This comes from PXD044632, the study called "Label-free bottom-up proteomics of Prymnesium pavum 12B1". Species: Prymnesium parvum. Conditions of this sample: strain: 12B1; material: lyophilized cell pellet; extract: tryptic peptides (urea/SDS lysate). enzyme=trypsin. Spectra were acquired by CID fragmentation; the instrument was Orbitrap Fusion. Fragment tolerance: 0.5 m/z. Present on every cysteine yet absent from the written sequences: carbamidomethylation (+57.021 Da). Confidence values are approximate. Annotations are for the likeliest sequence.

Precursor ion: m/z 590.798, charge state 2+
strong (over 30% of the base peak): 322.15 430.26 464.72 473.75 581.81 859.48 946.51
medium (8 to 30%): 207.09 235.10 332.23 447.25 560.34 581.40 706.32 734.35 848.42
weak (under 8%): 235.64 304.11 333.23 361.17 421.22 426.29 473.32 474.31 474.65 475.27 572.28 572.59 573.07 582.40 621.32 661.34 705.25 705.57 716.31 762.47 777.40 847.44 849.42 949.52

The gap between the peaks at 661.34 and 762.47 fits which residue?
A difference of 101.13 is observed; it matches threonine (T), residue mass 101.05.

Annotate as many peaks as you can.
{"y3 +TGR": 333.23, "y4 +N": 447.25, "y5 +I": 560.34, "y6 +T": 661.34, "y7 +T": 762.47, "y8 +P": 859.48, "y9 +S": 946.51, "y9^2+": 473.75, "b2 +SF": 235.10, "b3 +S": 322.15, "b6 +PTT": 621.32, "b7 +I": 734.35, "b8 +N": 848.42, "b9 +T": 949.52, "y9-18^2+": 464.72, "b3-18": 304.11, "b7-18": 716.31, "a2": 207.09, "a7": 706.32, "y8^2+ or y4-17": 430.26, "precursor-18^2+": 581.81, "b8 13C": 849.42}

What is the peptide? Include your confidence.
SFSPTTINTGR (confidence 99%)

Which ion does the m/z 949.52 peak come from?
m/z 949.52 is identified as b9, representing the first 9 residues (SFSPTTINT), charge 1+.